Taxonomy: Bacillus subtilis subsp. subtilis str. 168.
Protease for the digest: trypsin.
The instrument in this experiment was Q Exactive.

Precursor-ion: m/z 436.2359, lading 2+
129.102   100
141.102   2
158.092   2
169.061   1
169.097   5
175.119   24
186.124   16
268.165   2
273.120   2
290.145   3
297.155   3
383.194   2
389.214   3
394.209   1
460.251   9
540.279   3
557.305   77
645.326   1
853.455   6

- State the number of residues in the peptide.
  It contains 8 residues.

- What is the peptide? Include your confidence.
  EGKPAVDR
Estimated probability: 99%

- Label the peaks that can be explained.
  141.102 = int. PA-CO, 158.092 = y1-NH3, 169.061 = b2-H2O, 169.097 = int. PA, 175.119 = y1, 186.124 = int. GK, 268.165 = int. PAV, 273.120 = y2-NH3, 290.145 = y2, 297.155 = b3-H2O, 383.194 = int. PAVD, 389.214 = y3, 394.209 = b4-H2O, 460.251 = y4, 540.279 = y5-NH3, 557.305 = y5

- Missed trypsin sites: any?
  The peptide contains none.